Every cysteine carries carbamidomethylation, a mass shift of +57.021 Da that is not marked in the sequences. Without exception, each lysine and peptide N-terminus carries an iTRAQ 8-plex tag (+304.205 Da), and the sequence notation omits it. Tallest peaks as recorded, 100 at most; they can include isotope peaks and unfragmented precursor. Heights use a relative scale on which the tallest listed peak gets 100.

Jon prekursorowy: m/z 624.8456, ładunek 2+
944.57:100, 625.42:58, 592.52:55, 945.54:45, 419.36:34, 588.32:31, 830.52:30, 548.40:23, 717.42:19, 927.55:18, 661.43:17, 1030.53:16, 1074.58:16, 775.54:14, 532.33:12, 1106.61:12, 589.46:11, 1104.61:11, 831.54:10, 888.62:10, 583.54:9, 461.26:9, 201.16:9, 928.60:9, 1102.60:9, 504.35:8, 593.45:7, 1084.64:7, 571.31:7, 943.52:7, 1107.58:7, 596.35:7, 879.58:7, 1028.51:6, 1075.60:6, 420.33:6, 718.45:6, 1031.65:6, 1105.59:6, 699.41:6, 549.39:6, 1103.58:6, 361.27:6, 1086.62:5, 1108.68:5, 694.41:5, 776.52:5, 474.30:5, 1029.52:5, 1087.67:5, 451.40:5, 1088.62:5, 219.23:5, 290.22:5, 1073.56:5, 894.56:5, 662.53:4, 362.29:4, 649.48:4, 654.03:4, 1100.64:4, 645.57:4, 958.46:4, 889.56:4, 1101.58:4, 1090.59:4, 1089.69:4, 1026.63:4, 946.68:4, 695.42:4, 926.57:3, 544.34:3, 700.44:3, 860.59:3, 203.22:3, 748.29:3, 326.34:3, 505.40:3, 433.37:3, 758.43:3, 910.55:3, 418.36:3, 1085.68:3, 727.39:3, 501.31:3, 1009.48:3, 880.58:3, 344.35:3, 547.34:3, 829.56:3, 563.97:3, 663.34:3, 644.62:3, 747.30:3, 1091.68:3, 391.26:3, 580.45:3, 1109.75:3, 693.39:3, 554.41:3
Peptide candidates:
* NLENLGER (99%)
PTMs: only the fixed ones
Elemental formula: C45[13C]7H89N16[15N]O18
Monoisotopic mass: 1247.6777 Da
Mass error: -0.8 ppm
Intensity explained: 32%
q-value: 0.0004
Protein match: Small ribosomal subunit protein bS6m (Mrps6, F1M6D0)
Position in protein: 38-45
Observed mass: 1247.677 Da
Matched peaks: y3 361.27, a1 391.26, b1 419.36, b1 13C 420.33, y4 474.30, a2 504.35, b2 532.33, y5-NH3 571.31, y5 588.32, y5 13C 589.46, b3 661.43, b3 13C 662.53, y6-H2O 699.41, y6 717.42, y6 13C 718.45, b4-NH3 758.43, b4 775.54, b4 13C 776.52, y7 830.52, y7 13C 831.54, b5 888.62, b5 13C 889.56, b6-H2O 927.55, b7 1074.58, b7 13C 1075.60

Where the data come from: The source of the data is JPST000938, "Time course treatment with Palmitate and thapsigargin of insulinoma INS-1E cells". Sample: Rattus rattus. Experimental condition: material: INS-1E insulinoma cells; strain: INS-1E. Proteolysis: trypsin. The instrument in this experiment was LTQ Orbitrap Velos; ions were fragmented by CID. Fragment masses are of low resolution, good to about 0.5 m/z.